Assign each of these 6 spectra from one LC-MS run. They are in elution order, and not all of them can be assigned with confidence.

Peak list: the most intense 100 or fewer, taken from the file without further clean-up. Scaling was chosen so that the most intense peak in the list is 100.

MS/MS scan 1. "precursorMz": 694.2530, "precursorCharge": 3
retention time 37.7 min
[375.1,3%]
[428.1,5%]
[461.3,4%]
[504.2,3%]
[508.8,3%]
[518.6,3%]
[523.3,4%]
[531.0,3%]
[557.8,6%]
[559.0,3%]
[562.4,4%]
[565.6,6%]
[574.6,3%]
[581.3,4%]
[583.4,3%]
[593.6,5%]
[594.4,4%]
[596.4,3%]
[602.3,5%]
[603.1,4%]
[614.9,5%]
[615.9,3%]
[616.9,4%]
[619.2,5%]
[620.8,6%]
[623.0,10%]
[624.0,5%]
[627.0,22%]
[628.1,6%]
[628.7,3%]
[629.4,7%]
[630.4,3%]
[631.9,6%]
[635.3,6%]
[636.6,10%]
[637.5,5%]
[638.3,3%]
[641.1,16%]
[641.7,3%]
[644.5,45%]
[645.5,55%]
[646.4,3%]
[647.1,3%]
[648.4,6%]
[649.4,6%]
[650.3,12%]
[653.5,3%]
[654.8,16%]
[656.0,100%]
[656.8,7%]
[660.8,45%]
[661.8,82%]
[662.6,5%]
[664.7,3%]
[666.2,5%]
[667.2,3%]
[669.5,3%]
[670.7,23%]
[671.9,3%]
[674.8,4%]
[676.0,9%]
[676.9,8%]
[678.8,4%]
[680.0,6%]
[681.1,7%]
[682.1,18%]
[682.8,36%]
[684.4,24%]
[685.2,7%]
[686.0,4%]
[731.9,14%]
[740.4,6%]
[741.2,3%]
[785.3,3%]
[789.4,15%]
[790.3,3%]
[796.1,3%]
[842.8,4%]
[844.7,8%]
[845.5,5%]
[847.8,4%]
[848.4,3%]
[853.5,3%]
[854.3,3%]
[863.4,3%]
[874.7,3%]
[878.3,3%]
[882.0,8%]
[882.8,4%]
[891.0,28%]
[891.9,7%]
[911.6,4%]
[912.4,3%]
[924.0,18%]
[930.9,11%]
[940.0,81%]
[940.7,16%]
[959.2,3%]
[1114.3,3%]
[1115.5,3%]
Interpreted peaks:
653.5: y6
731.9: y13²⁺
789.4: y14²⁺ +D
940.0: y17²⁺ +GDE
627.0: y17³⁺
670.7: y18³⁺ +M
375.1: b4
504.2: b5 +E
619.2: b6 +D
682.8: y13-H3PO4²⁺
891.0: y17-H3PO4²⁺
930.9: y17-H2O²⁺
661.8: p-H3PO4³⁺
What it could be:
1) AMGDEDS[Phospho]GDSDTS[Phospho]PKPSPK (confidence 45%)
2) AMGDEDSGDS[Phospho]DTS[Phospho]PKPSPK (confidence 20%)
3) AMGDEDS[Phospho]GDSDTSPKPS[Phospho]PK (confidence 10%)
4) AMGDEDS[Phospho]GDSDT[Phospho]SPKPSPK (confidence 5%)
Observed mass: 2079.737 Da

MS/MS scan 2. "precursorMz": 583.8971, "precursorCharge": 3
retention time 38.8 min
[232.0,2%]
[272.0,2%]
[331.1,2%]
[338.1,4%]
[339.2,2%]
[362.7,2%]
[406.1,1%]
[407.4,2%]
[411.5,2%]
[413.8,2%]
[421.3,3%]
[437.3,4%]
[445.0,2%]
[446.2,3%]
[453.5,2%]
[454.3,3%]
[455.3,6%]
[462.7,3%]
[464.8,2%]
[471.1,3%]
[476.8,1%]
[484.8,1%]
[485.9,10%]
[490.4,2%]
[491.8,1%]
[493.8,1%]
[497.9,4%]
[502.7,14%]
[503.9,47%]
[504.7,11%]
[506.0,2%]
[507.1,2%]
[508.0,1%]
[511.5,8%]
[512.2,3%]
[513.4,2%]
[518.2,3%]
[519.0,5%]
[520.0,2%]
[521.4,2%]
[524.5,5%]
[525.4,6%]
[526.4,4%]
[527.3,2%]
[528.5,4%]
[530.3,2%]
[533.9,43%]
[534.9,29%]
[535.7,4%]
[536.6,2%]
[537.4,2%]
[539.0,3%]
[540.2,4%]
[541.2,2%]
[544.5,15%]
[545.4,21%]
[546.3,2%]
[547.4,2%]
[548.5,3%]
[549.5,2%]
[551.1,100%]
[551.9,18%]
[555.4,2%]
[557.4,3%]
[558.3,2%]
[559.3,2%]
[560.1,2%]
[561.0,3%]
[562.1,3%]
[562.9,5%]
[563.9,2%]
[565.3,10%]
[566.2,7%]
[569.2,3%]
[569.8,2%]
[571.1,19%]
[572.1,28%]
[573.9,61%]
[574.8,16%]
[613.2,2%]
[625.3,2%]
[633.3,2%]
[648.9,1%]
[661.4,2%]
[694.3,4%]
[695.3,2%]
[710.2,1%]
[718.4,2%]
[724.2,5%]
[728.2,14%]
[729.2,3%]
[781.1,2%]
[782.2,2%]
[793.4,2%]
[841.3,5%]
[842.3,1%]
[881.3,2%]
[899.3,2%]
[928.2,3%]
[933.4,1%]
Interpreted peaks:
331.1: y3 +PSK
728.2: y6 +DDS[Phospho]
841.3: y7 +L
928.2: y8 +S
464.8: y8²⁺
694.3: b6
511.5: b9²⁺ +QSL
462.7: b9-H3PO4²⁺
502.7: b9-H2O²⁺
551.1: p-H3PO4³⁺
695.3: b6 isotope
729.2: y6 isotope
842.3: y7 isotope
What it could be:
1) RS[Phospho]PSADQSLDDS[Phospho]PSK (confidence 75%)
2) RSPS[Phospho]ADQSLDDS[Phospho]PSK (confidence 20%)
Observed mass: 1748.669 Da

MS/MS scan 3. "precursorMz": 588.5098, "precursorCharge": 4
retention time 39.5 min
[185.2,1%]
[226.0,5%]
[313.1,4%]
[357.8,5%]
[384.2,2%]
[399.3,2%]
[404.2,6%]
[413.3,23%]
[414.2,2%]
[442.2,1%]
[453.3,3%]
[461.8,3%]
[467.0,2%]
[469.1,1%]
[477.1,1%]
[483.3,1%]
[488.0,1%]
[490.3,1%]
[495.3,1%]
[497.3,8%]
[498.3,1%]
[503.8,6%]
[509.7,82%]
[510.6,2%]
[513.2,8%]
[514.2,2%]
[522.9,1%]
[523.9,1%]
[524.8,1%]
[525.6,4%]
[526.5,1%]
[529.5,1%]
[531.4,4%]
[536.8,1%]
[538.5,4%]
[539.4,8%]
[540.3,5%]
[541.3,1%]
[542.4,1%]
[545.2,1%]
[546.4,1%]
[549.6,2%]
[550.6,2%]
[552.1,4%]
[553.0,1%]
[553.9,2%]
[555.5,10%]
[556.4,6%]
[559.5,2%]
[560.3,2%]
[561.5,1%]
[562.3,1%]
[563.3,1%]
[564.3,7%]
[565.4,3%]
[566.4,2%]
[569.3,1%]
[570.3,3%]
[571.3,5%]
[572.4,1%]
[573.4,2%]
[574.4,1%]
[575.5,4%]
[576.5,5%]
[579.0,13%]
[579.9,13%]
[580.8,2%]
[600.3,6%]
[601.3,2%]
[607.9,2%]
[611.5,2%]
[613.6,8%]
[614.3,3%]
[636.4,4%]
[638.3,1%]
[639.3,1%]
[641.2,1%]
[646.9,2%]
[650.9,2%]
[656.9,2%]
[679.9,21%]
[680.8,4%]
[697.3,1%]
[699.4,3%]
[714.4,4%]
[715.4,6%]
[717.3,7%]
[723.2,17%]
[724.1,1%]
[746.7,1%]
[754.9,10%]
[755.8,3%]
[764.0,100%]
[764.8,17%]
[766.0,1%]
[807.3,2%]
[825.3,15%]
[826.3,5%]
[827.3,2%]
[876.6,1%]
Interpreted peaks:
636.4: y11²⁺
679.9: y12²⁺ +S
764.0: y14²⁺ +PA
509.7: y14³⁺
723.2: y21³⁺
313.1: b4
384.2: b5 +A
513.2: b6 +E
600.3: b7 +S
825.3: b9 +PQ
413.3: b9²⁺
754.9: y14-H2O²⁺
807.3: b9-H2O
514.2: b6 isotope
601.3: b7 isotope
826.3: b9 isotope
What it could be:
1) LAAGAESPQPASGNS[Phospho]PSEDDRSK (confidence 80%)
2) LAAGAESPQPASGNSPSEDDRS[Phospho]K (confidence 15%)
Observed mass: 2350.010 Da

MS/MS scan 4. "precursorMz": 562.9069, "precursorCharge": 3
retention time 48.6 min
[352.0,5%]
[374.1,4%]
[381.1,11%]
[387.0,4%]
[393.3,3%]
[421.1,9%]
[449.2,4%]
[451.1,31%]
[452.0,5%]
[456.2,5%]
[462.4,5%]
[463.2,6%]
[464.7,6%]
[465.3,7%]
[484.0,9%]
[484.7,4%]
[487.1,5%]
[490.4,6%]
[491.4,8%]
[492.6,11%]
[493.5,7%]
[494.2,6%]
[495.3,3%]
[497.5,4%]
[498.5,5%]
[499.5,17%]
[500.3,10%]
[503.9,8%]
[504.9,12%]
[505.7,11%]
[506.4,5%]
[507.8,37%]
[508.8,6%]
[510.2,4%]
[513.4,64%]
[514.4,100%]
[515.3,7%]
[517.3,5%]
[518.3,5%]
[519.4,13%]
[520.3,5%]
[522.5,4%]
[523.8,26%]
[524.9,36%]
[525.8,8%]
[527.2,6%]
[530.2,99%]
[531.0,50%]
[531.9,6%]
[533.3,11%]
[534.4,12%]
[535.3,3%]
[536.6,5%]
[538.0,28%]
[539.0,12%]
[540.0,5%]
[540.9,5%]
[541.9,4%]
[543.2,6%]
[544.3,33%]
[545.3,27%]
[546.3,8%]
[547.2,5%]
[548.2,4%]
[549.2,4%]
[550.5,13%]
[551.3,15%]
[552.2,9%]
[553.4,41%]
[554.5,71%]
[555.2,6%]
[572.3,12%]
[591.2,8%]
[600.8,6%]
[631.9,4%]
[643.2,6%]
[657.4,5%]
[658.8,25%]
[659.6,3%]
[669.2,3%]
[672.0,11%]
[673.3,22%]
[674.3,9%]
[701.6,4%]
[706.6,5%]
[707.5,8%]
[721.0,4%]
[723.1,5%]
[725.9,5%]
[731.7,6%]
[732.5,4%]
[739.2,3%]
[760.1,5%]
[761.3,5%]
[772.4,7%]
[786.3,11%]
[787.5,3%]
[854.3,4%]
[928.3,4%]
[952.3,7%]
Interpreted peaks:
374.1: y3 +QAR
544.3: y5 +GL
673.3: y6 +E
507.8: b8²⁺
572.3: b9²⁺ +E
591.2: b5-H3PO4
451.1: b7²⁺ or y8²⁺
786.3: b6 or y7
530.2: p-H3PO4³⁺
674.3: y6 isotope
What it could be:
1) SHC[Carbamidomethyl]HS[Phospho]PDIEGLQAR (confidence 80%)
2) S[Phospho]HC[Carbamidomethyl]HSPDIEGLQAR (confidence 20%)
Observed mass: 1685.699 Da

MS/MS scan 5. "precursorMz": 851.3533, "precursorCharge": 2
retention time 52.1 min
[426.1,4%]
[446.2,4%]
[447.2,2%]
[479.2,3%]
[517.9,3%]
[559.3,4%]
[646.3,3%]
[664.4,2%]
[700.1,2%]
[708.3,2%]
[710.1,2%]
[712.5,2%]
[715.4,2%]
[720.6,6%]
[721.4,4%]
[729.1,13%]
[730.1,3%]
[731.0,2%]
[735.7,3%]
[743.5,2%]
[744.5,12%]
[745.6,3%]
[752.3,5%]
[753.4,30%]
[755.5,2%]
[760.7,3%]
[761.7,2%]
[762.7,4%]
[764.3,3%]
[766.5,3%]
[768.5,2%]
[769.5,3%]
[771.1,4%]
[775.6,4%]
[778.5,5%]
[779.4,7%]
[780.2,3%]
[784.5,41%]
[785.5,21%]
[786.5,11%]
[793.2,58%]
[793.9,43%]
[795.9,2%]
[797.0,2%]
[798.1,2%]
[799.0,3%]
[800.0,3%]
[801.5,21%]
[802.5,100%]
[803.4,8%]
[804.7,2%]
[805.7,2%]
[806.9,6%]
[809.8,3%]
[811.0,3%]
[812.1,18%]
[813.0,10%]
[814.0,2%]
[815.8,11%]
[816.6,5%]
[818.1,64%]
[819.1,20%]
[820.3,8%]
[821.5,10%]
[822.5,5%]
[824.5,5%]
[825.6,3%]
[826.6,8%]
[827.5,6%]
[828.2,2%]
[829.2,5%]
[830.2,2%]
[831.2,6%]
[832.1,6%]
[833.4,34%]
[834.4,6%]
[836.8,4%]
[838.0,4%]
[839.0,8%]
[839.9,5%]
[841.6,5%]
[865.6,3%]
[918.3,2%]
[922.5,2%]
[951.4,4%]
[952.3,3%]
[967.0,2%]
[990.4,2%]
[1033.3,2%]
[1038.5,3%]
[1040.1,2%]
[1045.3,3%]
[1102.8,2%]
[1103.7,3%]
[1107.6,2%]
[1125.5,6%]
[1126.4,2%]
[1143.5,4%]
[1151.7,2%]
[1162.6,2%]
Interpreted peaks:
446.2: y4
784.5: y8
951.4: y9 +S[Phospho]
1038.5: y10 +S
664.4: b6
918.3: b8 +SS[Phospho]
1143.5: b11 +PGA
766.5: y8-H2O
1107.6: y11-H2O
479.2: b5-H3PO4
646.3: b6-H2O
1045.3: b11-H3PO4
802.5: p-H3PO4²⁺
785.5: y8 isotope
952.3: y9 isotope
What it could be:
1) GSHS[Phospho]QSSS[Phospho]PGALTLGR (confidence 60%)
2) GSHS[Phospho]QSS[Phospho]SPGALTLGR (confidence 15%)
3) GSHSQS[Phospho]SS[Phospho]PGALTLGR (confidence 10%)
4) GS[Phospho]HSQSSS[Phospho]PGALTLGR (confidence 5%)
Observed mass: 1700.692 Da

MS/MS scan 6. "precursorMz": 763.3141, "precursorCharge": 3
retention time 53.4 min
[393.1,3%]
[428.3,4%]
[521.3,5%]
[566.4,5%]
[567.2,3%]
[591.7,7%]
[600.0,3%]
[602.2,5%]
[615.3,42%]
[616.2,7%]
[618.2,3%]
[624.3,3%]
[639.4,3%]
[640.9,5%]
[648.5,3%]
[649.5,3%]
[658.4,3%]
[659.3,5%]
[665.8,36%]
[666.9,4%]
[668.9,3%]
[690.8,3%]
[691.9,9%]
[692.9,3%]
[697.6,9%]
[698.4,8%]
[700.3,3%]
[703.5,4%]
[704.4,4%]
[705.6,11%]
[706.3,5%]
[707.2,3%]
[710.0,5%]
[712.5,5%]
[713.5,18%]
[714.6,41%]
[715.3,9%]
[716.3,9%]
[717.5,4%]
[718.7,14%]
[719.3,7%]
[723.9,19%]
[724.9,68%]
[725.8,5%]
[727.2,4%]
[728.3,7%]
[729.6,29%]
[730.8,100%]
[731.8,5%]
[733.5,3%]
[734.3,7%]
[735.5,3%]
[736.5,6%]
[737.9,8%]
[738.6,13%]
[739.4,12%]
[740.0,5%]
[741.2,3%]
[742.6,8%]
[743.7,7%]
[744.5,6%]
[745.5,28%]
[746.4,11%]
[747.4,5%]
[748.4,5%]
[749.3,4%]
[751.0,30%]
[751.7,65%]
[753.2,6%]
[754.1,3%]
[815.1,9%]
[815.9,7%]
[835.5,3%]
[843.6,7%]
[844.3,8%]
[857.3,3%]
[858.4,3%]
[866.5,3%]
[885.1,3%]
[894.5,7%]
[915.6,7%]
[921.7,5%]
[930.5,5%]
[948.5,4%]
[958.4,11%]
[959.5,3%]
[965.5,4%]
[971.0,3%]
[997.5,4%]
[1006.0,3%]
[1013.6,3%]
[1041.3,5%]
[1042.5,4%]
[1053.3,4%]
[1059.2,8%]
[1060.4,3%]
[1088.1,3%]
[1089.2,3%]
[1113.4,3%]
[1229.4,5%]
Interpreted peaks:
393.1: y3 +DMK
965.5: y8
1229.4: y10 +PS[Phospho]
615.3: y10²⁺
665.8: y11²⁺ +T
716.3: y12²⁺ +T
844.3: y15²⁺ +GPT
602.2: b5
659.3: b6 +G
857.3: b8 +PT
958.4: b9 or y17²⁺
730.8: p-H3PO4³⁺
What it could be:
1) EENQTGPTTTPS[Phospho]DTQDLDMK (confidence 80%)
2) EENQTGPTTTPSDT[Phospho]QDLDMK (confidence 20%)
Observed mass: 2286.920 Da

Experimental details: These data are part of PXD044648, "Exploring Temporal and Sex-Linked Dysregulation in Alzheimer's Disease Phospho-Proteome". This one is from Mus musculus. Experimental condition: material: hippocampus; time: 9 months of age; extract: TiO2-enriched phosphopeptides. Proteolytic enzyme: trypsin. Spectra were acquired by CID fragmentation; the instrument was LTQ Orbitrap Elite. Fragments were measured at unit resolution, so match them within 0.5 m/z.